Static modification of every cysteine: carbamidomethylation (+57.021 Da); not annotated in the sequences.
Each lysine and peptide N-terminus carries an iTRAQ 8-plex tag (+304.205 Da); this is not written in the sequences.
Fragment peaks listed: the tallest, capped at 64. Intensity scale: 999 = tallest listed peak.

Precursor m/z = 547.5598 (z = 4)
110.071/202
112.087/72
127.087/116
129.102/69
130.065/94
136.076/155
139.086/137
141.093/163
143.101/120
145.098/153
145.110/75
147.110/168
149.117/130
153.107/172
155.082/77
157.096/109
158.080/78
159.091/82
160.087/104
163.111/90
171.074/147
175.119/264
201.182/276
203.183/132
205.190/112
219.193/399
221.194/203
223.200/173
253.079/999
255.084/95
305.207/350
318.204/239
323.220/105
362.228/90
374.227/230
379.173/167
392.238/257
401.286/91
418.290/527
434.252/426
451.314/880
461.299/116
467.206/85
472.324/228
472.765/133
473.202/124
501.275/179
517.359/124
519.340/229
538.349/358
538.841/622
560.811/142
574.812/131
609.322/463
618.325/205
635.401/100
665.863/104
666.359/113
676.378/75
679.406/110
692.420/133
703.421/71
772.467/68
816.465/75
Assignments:
imm H: 110.071
y3^2+: 318.204
y1: 451.314
b5^2+: 472.765
b6^2+: 501.275
y2: 538.349
b7^2+: 574.812
b8-H2O^2+: 609.322
b8^2+: 618.325
y3: 635.401
b9-H2O^2+: 665.863
b9-NH3^2+: 666.359
b3: 679.406
y4: 692.420
b4: 816.465
Match: QFVHQGFSIFGPSK (confidence 0.99)
Modifications: only the fixed ones
Elemental formula: C89[13C]14H155N25[15N]2O25
Calculated monoisotopic mass: 2186.2098 Da
Matched intensity: 27%
Order not shown by the fragments: Q1-V3, I9-F10

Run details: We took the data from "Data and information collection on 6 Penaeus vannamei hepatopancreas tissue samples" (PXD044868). Organism(s): Penaeus vannamei. Sample details: material: hepatopancreas; treatment: white spot syndrome virus infection; time: 12 h post infection. Proteolysis was carried out with trypsin. Which instrument? Q Exactive HF.